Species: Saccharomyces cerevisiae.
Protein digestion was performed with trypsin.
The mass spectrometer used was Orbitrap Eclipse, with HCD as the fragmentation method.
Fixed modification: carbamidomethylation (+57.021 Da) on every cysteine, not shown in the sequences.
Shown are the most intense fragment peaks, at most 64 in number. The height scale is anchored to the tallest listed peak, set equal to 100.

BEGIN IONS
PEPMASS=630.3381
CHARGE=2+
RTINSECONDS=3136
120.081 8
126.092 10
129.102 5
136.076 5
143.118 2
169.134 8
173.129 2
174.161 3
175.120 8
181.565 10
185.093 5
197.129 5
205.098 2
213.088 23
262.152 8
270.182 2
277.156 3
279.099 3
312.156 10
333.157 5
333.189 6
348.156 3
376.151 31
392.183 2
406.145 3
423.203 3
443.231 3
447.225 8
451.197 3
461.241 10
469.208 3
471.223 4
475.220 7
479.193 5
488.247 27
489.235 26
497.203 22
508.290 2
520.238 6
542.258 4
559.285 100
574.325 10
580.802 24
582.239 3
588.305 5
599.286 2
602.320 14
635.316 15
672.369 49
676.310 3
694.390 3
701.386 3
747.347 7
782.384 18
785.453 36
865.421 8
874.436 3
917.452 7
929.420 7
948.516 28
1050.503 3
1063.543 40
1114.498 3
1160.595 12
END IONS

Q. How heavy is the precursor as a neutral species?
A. Using (m/z − 1.00728) × 2, the mass is 1258.662 Da.

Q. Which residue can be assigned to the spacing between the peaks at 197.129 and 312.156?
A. Here the gap is 115.027, a match for aspartate (D) with its residue mass of 115.027.

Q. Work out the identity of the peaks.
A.
136.076 → Imm-Y
169.134 → a2
175.120 → y1
185.093 → internal PD-CO
197.129 → b2
213.088 → internal PD
277.156 → internal YL
279.099 → internal DY
312.156 → b3
333.189 → y3
376.151 → internal PDY
392.183 → internal DYL
447.225 → a4
475.220 → b4
489.235 → internal PDYL
542.258 → y5-NH3
559.285 → y5
580.802 → y10(2+)
588.305 → b5
602.320 → internal PDYLL
672.369 → y6
701.386 → b6
785.453 → y7
948.516 → y8
1063.543 → y9
1160.595 → y10

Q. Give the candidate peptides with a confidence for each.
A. VPDYLLPESAR (confidence 99%)

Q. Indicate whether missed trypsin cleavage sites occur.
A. No missed sites.

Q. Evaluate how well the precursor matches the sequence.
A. Error +4.7 ppm vs. calculated m/z 630.3352.

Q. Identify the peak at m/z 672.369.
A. It is y6 at m/z 672.369: the last 6 residues (LPESAR), charge 1+.

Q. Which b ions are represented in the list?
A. b2, b3, b4, b5 and b6.